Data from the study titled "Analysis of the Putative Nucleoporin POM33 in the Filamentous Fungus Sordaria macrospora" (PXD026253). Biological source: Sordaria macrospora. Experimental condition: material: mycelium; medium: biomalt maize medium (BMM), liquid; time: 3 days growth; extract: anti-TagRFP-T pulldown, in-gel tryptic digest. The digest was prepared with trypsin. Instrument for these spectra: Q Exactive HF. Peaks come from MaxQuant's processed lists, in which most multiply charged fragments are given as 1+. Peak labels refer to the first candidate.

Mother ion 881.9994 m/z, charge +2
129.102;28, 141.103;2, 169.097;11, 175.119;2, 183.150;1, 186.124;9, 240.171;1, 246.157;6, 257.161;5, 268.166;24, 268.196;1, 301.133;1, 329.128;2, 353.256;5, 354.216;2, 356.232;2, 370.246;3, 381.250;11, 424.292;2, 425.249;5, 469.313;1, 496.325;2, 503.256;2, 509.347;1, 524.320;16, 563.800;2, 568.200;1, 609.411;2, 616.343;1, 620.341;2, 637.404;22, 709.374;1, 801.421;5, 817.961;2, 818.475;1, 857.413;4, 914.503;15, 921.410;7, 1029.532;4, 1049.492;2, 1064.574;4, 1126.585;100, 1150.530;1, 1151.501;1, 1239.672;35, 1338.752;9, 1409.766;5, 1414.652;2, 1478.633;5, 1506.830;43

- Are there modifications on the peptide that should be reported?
  No modification to report.

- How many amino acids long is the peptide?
  Residue count: 18.

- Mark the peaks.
  y11 1126.59 | y15 1506.83 | y12 1239.67 | internal PAV 268.17 | b7 637.40 | b6 524.32 | y9 914.50 | internal PA 169.10 | internal PAVL 381.25 | internal GK 186.12 | y13 1338.75 | y2 246.16 | y8 801.42 | b3 257.16 | y14 1409.77 | b5 425.25 | y10 1029.53 | a7 609.41 | b4 354.22 | y16^2+ 817.96 | y12^2+ 620.34 | y5 503.26 | y1 175.12 | y11^2+ 563.80 | a6 496.33 | internal PA-CO 141.10 | y6 616.34

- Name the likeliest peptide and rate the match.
  * AGKPAVLPDLGQIGAEAR [90%]

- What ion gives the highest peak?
  What appears at m/z 1126.585 is y11, namely the last 11 residues (PDLGQIGAEAR), charge 1+.

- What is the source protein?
  GB1/RHD3-type G domain-containing protein (SEY1, A0A8S8ZF01), residues 356 to 373.

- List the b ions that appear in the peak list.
  b3, b4, b5, b6 and b7.

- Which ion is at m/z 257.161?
  m/z 257.161, ion b3, the first 3 residues (AGK), charge 1+.